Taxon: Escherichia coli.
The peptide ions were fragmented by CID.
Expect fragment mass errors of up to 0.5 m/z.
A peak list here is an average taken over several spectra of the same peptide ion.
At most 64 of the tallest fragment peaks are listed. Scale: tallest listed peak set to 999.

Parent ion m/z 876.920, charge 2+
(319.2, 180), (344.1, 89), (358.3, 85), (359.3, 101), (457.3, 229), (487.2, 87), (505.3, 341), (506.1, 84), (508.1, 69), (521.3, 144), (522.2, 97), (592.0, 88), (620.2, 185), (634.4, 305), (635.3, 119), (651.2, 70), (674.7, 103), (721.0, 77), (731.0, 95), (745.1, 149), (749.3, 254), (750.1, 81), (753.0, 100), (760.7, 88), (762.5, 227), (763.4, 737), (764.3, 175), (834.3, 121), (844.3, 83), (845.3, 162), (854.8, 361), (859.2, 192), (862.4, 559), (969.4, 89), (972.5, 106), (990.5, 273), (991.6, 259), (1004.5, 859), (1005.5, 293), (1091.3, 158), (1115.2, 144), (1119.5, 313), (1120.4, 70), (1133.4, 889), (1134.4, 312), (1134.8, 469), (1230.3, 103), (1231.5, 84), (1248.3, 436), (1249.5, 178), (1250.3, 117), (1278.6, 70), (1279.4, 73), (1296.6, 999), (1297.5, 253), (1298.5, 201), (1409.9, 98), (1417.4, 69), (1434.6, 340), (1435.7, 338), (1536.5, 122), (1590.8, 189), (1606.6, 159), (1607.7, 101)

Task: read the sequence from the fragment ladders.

Taking the precursor at m/z 876.920 with its charge of 2+, we get a neutral mass of 1751.825 Da.

We read the y series from the C-terminus, starting from water plus a proton (19.018):
y? 319.2: +300.2 = perhaps H + Y, or N + W (order unknown)
y? 505.3: +186.1 = W
y? 634.4: +129.1 = E
y? 763.4: +129.0 = E
y? 1004.5: +241.1 = perhaps K/Q + L/I (order unknown)
y? 1133.4: +128.9 = E
y? 1296.6: +163.2 = Y
From the last y ion to the intact peptide (MH+): 456.2 = an open gap

Take a proton (1.007) as the start and read the b series from the N-terminus:
b? 344.1: +343.1 = an open gap
b? 457.3: +113.2 = L/I
b? 620.2: +162.9 = Y
b? 749.3: +129.1 = E
b? 862.4: +113.1 = L/I
b? 990.5: +128.1 = K/Q
b? 1119.5: +129.0 = E
b? 1434.6: +315.1 = perhaps E + W (order unknown)
b? 1606.6: +172.0 = perhaps A + T, or D + G (order unknown)
What is left from the last b ion to MH+ less water: 128.2 = K/Q

Together the steps give [343.1]LYEL(K/Q)EEW[172.0](K/Q), with each open stretch written as its mass. L is written for L/I.

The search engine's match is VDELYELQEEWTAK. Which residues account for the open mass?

VDE accounts for the 343.1 gap (calc. 343.138).
TA accounts for the 172.0 gap (calc. 172.085).
Total: 1751.825 Da calculated, 1751.825 Da from the precursor.

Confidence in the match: 99%
Matched peaks: 1296.6 [y10], 1133.4 [y9], 1004.5 [y8], 763.4 [y6], 862.4 [b7], 505.3 [y4], 1434.6 [b11], 1435.7 [b11 M+1], 1119.5 [b9], 1134.4 [y9 M+1], 634.4 [y5], 1005.5 [y8 M+1], 990.5 [b8], 749.3 [b6], 1297.5 [y10 M+1], 457.3 [b4], 620.2 [b5], 319.2 [y3], 764.3 [y6 M+1], 1606.6 [b13], 635.3 [y5 M+1], 972.5 [b8-H2O], 1607.7 [b13 M+1], 344.1 [b3], 487.2 [y4-H2O], 506.1 [y4 M+1], 844.3 [b7-H2O], 1120.4 [b9 M+1], 1278.6 [y10-H2O]